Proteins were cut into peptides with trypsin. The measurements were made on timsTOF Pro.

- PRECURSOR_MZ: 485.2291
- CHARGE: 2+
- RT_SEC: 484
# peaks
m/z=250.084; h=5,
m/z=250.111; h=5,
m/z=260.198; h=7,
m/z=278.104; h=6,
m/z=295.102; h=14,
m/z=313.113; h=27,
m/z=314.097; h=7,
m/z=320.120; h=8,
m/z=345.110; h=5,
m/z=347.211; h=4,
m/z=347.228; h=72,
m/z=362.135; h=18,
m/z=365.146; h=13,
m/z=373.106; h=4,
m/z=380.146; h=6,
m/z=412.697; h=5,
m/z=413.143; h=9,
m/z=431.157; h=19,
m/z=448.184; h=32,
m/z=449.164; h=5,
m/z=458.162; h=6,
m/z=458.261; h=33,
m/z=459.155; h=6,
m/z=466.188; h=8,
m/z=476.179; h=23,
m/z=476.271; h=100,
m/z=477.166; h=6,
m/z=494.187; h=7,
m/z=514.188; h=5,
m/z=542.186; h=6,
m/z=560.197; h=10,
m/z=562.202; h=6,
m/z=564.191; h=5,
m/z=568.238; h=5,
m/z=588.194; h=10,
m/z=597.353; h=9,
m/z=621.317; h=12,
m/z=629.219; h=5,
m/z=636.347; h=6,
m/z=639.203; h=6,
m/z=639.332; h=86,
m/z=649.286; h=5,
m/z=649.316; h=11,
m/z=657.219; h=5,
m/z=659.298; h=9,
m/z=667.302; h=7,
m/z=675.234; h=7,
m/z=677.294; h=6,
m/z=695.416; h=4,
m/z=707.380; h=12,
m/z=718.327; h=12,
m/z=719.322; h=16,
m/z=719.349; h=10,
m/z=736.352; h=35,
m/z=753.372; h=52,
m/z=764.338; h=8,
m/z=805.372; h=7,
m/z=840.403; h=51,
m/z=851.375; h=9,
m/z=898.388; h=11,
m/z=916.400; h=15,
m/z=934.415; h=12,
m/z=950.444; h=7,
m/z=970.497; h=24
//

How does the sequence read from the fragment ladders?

Precursor m/z = 485.2291, charge = 2+, neutral mass = 968.444 Da.

Here is the y series, read from the C-terminus and starting from water plus a proton (19.018):
y2 260.198: +241.180 = possibly K + L/I
y3 347.228: +87.030 = S
y4 476.271: +129.043 = E
y5 639.332: +163.061 = Y
y6 753.372: +114.040 = N
y7 840.403: +87.031 = S
Gap from the last y ion to MH+: 129.05 = E

So far the sequence reads ESNYES{241.180}, with masses in place of the unread parts.

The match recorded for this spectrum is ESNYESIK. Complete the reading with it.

241.180 = IK (calculated 241.179)
The whole peptide comes to 968.445 Da, against 968.444 measured.

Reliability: 99%
Ions assigned:
- 260.198: y2+
- 313.113: b3-H2O+
- 314.097: b3-NH3+
- 347.228: y3+
- 362.135: YES-H2O internal
- 365.146: SNY internal
- 380.146: YES internal
- 458.261: y4-H2O+
- 476.179: b4-H2O+
- 476.271: y4+
- 477.166: b4-NH3+
- 494.187: b4+
- 621.317: y5-H2O+
- 639.332: y5+
- 736.352: y6-NH3+
- 753.372: y6+
- 840.403: y7+